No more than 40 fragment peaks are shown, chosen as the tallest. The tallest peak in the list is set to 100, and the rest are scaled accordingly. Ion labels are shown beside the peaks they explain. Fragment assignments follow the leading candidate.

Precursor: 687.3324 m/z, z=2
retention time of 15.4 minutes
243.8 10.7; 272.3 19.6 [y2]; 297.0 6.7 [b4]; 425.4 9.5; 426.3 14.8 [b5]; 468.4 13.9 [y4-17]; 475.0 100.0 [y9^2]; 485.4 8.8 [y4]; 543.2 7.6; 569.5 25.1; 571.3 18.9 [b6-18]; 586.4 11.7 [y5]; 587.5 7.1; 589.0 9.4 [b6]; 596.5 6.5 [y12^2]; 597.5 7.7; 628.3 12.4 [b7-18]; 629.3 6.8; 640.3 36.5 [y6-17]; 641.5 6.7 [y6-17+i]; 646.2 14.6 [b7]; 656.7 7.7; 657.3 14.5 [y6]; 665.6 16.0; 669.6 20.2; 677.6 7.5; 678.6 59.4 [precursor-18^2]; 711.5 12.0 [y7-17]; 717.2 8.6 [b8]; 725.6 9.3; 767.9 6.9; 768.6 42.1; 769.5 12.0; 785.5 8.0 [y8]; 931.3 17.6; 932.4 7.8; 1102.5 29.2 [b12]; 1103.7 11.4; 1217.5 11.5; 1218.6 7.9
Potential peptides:
1. [Gln->pyro-Glu]-QAGGEYGAATGRPR [99%]
Theoretical neutral mass: 1372.6484 Da | Precursor error: +1.4 ppm | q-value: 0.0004 | From protein: Adenylosuccinate synthetase (purA, A0A136WEX7) | Location: 292-305 | Species: Anaerotignum neopropionicum | Observed mass: 1372.650 Da | Stretches of unproven order: Q1-A2, G11-R12, P13-R14

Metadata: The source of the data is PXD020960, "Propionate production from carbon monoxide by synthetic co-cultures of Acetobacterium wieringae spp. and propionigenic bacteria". The study's record names Acetobacterium wieringae and Anaerotignum neopropionicum DSM 3847. Experimental condition: strain: Acetobacterium wieringae strain JM + Anaerotignum neopropionicum DSM 3847; material: cell pellet; treatment: carbon monoxide with 20 mM acetate; medium: basal medium with 1 mM formate, 0.1 g/L yeast extract, 20 mM acetate, CO/N2/CO2 (50:30:20) headspace; time: day 15; extract: SDS lysate, in-gel trypsin digest; fraction: gel slice 1. Proteins were cut into peptides with trypsin. Tandem mass spectra were obtained on LTQ Orbitrap by means of CID fragmentation. MS2 resolution: low (0.5 m/z tolerance).